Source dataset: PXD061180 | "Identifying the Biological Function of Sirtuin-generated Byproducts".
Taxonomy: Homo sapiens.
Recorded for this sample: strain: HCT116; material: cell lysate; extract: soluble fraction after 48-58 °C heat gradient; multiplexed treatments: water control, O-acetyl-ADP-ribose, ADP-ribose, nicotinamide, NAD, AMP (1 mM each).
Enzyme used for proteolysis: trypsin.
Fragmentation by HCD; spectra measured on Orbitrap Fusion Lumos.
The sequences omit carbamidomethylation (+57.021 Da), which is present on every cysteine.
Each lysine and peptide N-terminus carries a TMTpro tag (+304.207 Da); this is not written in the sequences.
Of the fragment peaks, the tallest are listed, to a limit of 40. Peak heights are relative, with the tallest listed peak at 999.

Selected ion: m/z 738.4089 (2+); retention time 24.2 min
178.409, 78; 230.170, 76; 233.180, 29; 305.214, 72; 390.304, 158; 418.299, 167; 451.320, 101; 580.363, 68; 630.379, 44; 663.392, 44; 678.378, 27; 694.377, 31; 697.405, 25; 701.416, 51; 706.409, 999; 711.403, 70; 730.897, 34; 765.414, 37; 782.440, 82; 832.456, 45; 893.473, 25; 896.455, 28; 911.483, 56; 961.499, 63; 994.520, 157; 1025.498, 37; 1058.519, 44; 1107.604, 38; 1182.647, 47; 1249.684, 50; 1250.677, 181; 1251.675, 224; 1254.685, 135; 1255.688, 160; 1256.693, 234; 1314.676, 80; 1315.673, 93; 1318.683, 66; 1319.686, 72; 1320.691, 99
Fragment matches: y1 +K = 451.320, y2 +E = 580.363, y3 +M = 711.403, y4 +A = 782.440, y5 +E = 911.483, y6 +M[Oxidation] = 1058.519, b1 +I = 418.299, b3 +M[Oxidation]E = 694.377, b4 +A = 765.414, b5 +M = 896.455, b6 +E = 1025.498, y5-18 = 893.473, y6-64 = 994.520, b3-64 = 630.379, b4-64 = 701.416, b5-64 = 832.456, b6-64 = 961.499, a1 = 390.304, p-64^2+ = 706.409, whole tag = 305.214
What it could be:
  IM[Oxidation]EAMEK	0.99
PTMs: oxidation on M2 | Elemental formula: C51[13C]14H112N10[15N]4O19S2 | Error: +0.8 ppm | Backbone bonds with an ion: 6 of 6 | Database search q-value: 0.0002 | Source protein: Peptidyl-prolyl cis-trans isomerase NIMA-interacting 4 (PIN4, Q9Y237) | Location: 51-57 | Observed mass: 1474.803 Da | Residues the ladder does not order: none